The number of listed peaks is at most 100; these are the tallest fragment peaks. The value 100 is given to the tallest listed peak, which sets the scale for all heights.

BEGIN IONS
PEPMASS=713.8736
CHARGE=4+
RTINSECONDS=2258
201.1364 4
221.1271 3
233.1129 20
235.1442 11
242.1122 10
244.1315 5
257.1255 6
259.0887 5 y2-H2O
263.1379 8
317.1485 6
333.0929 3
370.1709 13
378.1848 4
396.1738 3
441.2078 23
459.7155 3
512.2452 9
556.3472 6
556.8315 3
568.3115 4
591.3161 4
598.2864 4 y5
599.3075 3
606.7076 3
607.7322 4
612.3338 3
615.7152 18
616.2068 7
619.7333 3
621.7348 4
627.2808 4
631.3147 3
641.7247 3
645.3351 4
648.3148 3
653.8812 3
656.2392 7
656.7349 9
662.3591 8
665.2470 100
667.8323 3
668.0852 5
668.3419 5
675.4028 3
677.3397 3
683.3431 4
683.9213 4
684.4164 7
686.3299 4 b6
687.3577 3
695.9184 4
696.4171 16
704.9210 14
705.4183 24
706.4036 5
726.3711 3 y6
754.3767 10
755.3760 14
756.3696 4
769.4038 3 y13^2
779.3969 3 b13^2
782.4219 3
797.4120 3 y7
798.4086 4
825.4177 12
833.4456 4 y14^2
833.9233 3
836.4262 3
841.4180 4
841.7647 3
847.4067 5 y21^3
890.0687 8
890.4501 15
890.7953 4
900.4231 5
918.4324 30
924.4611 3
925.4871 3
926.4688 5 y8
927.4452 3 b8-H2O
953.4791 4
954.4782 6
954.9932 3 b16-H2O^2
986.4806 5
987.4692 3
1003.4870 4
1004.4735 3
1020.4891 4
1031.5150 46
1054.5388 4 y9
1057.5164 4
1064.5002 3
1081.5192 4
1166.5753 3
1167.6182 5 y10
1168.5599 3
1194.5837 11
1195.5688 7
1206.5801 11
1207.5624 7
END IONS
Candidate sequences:
1. ALKDEEKMELQEIQLKEAKHIAEE - fairly confident
Formula: C123H206N32O43S
Calculated mass: 2851.4637 Da
Share of listed intensity explained: 7%
Source protein: Tropomyosin alpha-3 chain (TPM3, P06753)
Location: 135-158
Neutral mass: 2851.465 Da
Order not shown by the fragments: A1-K3, D4-E6, K7-L10, E12-I13, H20-E24

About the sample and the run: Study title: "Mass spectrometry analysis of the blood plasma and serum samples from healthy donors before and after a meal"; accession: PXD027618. Source species: Homo sapiens. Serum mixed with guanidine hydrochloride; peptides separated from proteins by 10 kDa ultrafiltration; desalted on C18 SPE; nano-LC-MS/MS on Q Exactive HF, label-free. Experimental condition: material: blood serum; clinical group: healthy; extract: endogenous peptides (below 10 kDa ultrafiltrate, C18 desalted). The peptides went into the measurement without being digested by a protease. Acquired on Q Exactive HF.